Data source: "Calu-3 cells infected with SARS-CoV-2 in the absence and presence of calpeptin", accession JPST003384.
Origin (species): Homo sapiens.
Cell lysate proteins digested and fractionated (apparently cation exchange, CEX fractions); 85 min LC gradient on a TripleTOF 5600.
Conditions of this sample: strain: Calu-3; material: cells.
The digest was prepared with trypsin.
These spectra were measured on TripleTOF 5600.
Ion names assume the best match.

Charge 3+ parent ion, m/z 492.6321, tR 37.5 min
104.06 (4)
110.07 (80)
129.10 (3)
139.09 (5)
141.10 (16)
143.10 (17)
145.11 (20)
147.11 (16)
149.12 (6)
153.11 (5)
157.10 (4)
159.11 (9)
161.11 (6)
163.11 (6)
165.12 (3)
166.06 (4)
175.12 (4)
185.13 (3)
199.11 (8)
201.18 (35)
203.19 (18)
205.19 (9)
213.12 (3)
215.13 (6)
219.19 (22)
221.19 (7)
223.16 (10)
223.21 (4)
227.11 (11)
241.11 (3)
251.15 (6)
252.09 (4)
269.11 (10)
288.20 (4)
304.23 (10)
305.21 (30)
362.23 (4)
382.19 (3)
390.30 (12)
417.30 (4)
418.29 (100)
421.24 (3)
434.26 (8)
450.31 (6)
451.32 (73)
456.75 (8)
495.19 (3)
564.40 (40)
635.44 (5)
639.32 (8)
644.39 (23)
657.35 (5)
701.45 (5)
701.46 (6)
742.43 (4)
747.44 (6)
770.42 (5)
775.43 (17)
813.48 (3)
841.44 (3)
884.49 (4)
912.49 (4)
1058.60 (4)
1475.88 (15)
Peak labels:
mz,ion
451.32,y1 +K[iTRAQ8plex]
564.40,y2 +L
701.46,y3 +H
1058.60,y6 +PEM
418.29,b1 +[iTRAQ8plex]-I
644.39,b3 +PE
775.43,b4 +M
912.49,b5 +H
456.75,b5++
390.30,a1
884.49,a5
1475.88,p
251.15,HL internal
382.19,MHL internal
104.06,imm(M)
110.07,imm(H)
305.21,intact tag
What it could be:
- [iTRAQ8plex]-IPEMHLK[iTRAQ8plex] (prob. 0.98)
Modified residues: an iTRAQ 8-plex tag on the N-terminus and an iTRAQ 8-plex tag on K7; Molecular formula: C53[13C]14H114N16[15N]2O16S; Calculated monoisotopic mass: 1474.8791 Da; Intensity explained: 54%; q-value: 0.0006; Protein: Neuroblast differentiation-associated protein AHNAK (AHNAK, Q09666); Position in protein: 3735-3741; Protein's organism: Homo sapiens